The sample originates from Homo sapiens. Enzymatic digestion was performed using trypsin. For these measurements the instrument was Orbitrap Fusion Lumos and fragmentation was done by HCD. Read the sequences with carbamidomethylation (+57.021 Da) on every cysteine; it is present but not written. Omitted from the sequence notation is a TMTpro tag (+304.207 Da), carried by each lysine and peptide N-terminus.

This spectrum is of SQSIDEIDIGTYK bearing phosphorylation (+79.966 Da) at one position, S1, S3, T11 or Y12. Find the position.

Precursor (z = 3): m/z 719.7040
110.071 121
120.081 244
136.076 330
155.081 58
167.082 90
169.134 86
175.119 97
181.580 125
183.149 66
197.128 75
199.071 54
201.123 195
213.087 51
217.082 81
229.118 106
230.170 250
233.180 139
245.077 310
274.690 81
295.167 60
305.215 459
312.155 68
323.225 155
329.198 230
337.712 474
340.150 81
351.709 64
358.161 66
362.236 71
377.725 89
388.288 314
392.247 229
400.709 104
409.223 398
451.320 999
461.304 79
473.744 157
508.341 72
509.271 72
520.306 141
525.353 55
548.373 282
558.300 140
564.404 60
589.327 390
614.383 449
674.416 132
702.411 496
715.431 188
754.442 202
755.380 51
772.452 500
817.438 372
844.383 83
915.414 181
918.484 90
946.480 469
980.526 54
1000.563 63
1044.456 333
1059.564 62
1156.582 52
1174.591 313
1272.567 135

Evidence: b1 at 392.247 and b2 at 520.306. Fits S3. Does not fit S1. With the modification on S3 there is a fit to y3 at 715.431, y4 at 772.452 and b6 at 1044.456; with it on T11 there is not. The ions y2 at 614.383, y4 at 772.452 and b6 at 1044.456 fit S3 and not Y12. S3 is the modified position, so the peptide reads SQS[+79.9663]IDEIDIGTYK.

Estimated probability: 99%
Marked peaks: 136.076 (Y immonium), 201.123 (int(ID-28)), 217.082 (int(DE-28)), 229.118 (int(ID)), 245.077 (int(DE)), 305.215 (whole tag), 340.150 (int(IDE-18)), 358.161 (int(IDE)), 377.725 (y4-18^2+), 392.247 (b1), 451.320 (y1), 520.306 (b2), 589.327 (b3-98), 614.383 (y2), 702.411 (b4-98), 715.431 (y3), 754.442 (y4-18), 772.452 (y4), 817.438 (b5-98), 915.414 (b5), 946.480 (b6-98), 1000.563 (y6), 1044.456 (b6), 1059.564 (b7-98), 1174.591 (b8-98), 1272.567 (b8)